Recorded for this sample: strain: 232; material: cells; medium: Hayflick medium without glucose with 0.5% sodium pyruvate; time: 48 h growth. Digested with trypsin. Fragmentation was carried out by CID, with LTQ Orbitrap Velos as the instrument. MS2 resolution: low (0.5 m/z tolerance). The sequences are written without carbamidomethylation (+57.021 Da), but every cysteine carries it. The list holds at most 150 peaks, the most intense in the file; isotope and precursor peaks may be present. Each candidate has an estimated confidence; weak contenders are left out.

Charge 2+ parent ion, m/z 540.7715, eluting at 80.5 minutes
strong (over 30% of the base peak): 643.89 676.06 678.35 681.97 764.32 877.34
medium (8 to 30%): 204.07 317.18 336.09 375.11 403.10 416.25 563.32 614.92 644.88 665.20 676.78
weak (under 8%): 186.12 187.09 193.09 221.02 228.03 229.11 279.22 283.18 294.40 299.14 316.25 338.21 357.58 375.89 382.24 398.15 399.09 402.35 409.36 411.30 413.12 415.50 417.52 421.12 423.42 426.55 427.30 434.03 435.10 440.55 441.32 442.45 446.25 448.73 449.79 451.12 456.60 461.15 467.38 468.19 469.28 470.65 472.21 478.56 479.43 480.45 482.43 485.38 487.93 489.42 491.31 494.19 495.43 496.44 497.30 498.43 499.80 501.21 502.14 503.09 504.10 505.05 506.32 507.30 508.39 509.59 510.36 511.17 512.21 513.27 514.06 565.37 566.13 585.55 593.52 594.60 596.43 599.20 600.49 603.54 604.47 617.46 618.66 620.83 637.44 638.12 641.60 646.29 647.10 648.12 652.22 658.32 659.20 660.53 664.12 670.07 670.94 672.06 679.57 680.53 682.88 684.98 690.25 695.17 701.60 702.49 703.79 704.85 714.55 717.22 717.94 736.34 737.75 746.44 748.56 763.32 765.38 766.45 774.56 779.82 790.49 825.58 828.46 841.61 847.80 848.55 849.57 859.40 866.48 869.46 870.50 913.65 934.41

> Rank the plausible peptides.
[-17.0265]-QAGYDFVIGK
Estimated confidence: 99%

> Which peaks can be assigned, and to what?
678.35 [y6], 877.34 [b8], 764.32 [b7], 317.18 [y3], 563.32 [y5], 665.20 [b6], 416.25 [y4], 375.11 [a4], 204.07 [y2], 403.10 [b4], 501.21 [b5-NH3], 736.34 [a7], 934.41 [b9], 859.40 [b8-H2O], 765.38 [b7 isotope], 186.12 [y2-H2O], 502.14 [b5-NH3 isotope]